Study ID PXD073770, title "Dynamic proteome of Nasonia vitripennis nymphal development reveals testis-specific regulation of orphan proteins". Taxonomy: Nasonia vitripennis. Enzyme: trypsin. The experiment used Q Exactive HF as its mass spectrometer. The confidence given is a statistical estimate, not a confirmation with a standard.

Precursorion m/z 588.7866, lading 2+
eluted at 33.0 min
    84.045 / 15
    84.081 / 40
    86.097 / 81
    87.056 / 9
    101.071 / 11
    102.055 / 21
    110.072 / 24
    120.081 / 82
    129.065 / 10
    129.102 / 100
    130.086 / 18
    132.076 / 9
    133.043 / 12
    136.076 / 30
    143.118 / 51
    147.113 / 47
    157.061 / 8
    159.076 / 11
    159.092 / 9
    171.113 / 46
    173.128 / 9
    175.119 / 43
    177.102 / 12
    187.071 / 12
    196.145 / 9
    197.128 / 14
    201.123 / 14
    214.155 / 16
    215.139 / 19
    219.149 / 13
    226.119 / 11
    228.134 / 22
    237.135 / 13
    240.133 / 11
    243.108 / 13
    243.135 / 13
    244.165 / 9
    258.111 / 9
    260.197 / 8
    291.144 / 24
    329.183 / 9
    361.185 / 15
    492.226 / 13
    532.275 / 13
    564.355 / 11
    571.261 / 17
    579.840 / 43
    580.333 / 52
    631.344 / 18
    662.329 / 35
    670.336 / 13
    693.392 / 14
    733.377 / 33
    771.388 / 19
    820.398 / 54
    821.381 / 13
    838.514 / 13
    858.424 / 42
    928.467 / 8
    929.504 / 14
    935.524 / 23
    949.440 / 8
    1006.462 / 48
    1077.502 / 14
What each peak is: Imm-E-H2O = 84.045, Imm-L/I = 86.097, Imm-E = 102.055, a2 = 143.118, b2 = 171.113, y1 = 175.119, b3 = 228.134, AGE internal = 258.111, SAGL internal = 329.183, y3 = 361.185, y4 = 492.226, y6 = 662.329, y8 = 820.398, y9 = 949.440, y10 = 1006.462, y11 = 1077.502
Leading candidate: VAGESAGLMGER
Assignment confidence: 99%
Elemental formula: C47H81N15O18S | Share of listed intensity explained: 33% | Bonds covered: 8 of 11 | Protein: Membrane metallo-endopeptidase-like 1 (A0A7M7H6E2) | Organism: Nasonia vitripennis | Order taken from the database: S5-A6, G7-L8, G10-E11